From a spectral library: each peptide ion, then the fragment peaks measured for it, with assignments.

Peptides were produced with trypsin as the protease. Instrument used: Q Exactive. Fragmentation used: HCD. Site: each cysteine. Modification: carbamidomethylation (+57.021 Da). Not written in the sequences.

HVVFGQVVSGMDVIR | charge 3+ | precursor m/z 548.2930
120.081 39 immonium F
129.066 9
129.102 37
130.086 21
136.076 39
147.113 32
171.149 12
175.119 14 y1
183.113 10
186.088 13 int(GQ)
201.123 18
209.140 31 a2
229.118 15
237.135 47 b2
246.181 29
300.101 12
304.096 25 int(GMD)
318.193 28 b3-H2O
336.203 36 b3
345.250 14
403.164 12 int(GMDV)
415.128 25
433.139 17
460.276 10
483.272 25 b4
486.202 10
504.212 11
514.198 11
532.208 17
540.293 28 b5
557.320 32
569.283 15
640.356 14 a6
648.339 39
668.352 100 b6
739.425 14 a7
759.372 14
767.420 31 b7
777.381 43
876.449 23
Confidence in the match: good, 90%